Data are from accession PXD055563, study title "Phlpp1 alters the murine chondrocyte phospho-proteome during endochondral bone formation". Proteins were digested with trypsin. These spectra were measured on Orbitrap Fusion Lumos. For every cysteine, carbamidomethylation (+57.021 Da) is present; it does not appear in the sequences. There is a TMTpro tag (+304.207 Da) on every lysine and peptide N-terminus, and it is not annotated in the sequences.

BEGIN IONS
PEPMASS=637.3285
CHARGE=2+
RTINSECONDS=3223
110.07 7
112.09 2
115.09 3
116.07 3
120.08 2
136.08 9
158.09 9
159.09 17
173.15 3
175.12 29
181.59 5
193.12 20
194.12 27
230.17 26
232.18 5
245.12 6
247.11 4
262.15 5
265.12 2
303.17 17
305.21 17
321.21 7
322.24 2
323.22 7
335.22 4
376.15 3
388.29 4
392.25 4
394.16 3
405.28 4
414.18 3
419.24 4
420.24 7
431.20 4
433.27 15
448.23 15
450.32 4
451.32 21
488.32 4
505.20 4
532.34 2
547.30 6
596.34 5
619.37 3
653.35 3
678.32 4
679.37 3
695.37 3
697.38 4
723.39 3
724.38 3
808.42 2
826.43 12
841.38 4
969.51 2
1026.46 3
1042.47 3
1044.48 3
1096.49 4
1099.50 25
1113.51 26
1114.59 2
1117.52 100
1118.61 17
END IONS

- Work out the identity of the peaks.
  175.12 -> y1 | 262.15 -> y2 | 448.23 -> y3 | 678.32 -> y5 | 841.38 -> y6 | 433.27 -> b1 | 596.34 -> b2 | 697.38 -> b3 | 826.43 -> b4 | 158.09 -> y1-NH3 | 245.12 -> y2-NH3 | 431.20 -> y3-NH3 | 679.37 -> b3-H2O | 808.42 -> b4-H2O | 405.28 -> a1 | 376.15 -> internal YTE-H2O | 394.16 -> internal YTE | 112.09 -> imm R-NH3 | 136.08 -> imm Y | 159.09 -> imm W | 305.21 -> intact tag

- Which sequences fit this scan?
  QYTEWSR
Estimated probability: 99%
Other candidates: none

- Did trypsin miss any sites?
  Zero.

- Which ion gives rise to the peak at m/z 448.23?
  For m/z 448.23, the assignment is y3: the last 3 residues (WSR), charge 1+.

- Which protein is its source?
  U3 small nucleolar RNA-associated protein 4 homolog (Utp4, Q8R2N2), residues 559 to 565.